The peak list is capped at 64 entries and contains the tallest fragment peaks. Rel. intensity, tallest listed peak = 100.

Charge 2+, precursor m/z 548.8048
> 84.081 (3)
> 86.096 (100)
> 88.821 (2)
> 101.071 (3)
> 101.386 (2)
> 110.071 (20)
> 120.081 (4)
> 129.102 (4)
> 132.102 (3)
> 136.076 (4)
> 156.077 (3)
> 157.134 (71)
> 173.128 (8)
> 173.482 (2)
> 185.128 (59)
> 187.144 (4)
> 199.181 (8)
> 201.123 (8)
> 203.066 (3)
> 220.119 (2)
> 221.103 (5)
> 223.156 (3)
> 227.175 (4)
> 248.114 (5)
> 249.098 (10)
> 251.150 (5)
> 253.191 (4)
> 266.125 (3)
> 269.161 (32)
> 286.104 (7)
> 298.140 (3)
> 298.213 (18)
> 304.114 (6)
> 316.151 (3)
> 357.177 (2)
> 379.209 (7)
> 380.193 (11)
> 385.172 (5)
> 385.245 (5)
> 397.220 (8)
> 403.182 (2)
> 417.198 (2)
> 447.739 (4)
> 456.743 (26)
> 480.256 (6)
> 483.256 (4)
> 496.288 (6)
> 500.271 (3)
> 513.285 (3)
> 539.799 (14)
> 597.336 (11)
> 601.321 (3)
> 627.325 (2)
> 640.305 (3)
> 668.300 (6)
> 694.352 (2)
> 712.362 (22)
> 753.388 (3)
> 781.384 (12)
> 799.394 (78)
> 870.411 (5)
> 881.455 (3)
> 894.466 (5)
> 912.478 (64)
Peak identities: 86.096 -> L/I immonium | 101.071 -> Q immonium | 110.071 -> H immonium | 132.102 -> y1 | 157.134 -> a2 | 173.128 -> int(LS-CO) | 185.128 -> b2 | 199.181 -> int(LL-CO) | 201.123 -> int(LS) | 203.066 -> int(SD) | 227.175 -> int(LL) | 251.150 -> y2-H2O | 266.125 -> int(QH) | 269.161 -> y2 | 286.104 -> int(SDT-H2O) | 298.140 -> int(LSD-H2O) | 298.213 -> b3 | 304.114 -> int(SDT) | 316.151 -> int(LSD) | 379.209 -> y3-H2O | 380.193 -> y3-NH3 | 385.245 -> b4 | 397.220 -> y3 | 403.182 -> int(SDTV) | 417.198 -> int(LSDT) | 447.739 -> y8-H2O(2+) | 456.743 -> y8(2+) | 483.256 -> b9(2+) | 496.288 -> y4 | 500.271 -> b5 | 513.285 -> y9(2+) | 539.799 -> p-H2O(2+) | 597.336 -> y5 | 601.321 -> b6 | 694.352 -> y6-H2O | 712.362 -> y6 | 781.384 -> y7-H2O | 799.394 -> y7 | 894.466 -> y8-H2O | 912.478 -> y8
Match: ALLSDTVQHL (0.99)
Chemical formula: C48H81N13O16
Calculated mass: 1095.5924 Da
Precursor mass error: +2.4 ppm
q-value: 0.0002
Protein match: Signal transducer and activator of transcription 6 (STAT6, P42226)
Observed mass: 1095.595 Da
Order not fixed by the main ion series: none

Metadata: Species: Homo sapiens. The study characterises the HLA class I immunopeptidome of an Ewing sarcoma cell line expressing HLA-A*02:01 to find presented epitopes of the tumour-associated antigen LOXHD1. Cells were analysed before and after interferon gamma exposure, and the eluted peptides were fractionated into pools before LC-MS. Recorded for this sample: run type: fraction series; strain: SK-N-MC expressing HLA-A*02:01; material: cells; health: Ewing sarcoma; treatment: interferon gamma; dose: 100 IU/mL; time: 24 h; extract: HLA class I peptides (bb7.2 immunoprecipitation); fraction: 2. No protease digestion was performed before the peptides were measured. Data were collected with HCD fragmentation on Orbitrap Fusion.